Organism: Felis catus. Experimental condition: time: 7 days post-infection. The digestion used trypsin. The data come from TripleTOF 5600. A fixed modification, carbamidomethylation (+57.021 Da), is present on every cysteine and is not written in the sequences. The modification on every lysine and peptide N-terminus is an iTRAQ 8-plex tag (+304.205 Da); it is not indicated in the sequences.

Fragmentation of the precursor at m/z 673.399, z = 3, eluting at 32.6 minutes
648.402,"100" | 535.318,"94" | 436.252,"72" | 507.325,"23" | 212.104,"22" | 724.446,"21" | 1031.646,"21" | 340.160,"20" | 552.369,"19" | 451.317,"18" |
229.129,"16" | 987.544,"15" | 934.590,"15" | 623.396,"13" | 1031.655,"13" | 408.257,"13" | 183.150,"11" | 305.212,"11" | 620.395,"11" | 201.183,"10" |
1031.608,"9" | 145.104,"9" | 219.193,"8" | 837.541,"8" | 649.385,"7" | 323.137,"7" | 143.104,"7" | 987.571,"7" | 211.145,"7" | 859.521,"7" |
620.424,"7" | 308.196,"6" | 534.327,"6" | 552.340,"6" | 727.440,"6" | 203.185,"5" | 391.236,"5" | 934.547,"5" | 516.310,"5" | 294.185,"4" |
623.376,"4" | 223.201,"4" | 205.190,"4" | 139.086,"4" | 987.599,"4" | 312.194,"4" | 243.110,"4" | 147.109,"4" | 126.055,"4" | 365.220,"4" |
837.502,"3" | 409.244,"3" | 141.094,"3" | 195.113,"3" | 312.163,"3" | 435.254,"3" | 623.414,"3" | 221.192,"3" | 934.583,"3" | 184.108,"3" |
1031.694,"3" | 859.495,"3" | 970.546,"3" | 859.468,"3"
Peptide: MVIPNQPPLTATK (confidence 0.99)
Mods: only the fixed ones | Molecular formula: C77[13C]14H156N22[15N]2O24S | Theoretical neutral mass: 2017.1855 Da | Matched intensity: 70% | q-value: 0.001 | Organism: Felis catus | Neutral mass: 2017.175 Da
Peak annotations: b3 648.402 | b2 535.318 | b1 436.252 | a2 507.325 | PN internal 212.104 | y4 724.446 | y7 1031.646 | PNQ internal 340.160 | y2 552.369 | y1 451.317 | y6 934.590 | y3 623.396 | a1 408.257 | IP-CO internal 183.150 | whole tag 305.212 | y5 837.541 | b6 987.571 | IP internal 211.145 | PPL internal 308.196 | b4-H2O 727.440 | NQ internal 243.110 | PPLT internal 409.244 | PP internal 195.113 | PN-CO internal 184.108 | b5 859.495 | b6-NH3 970.546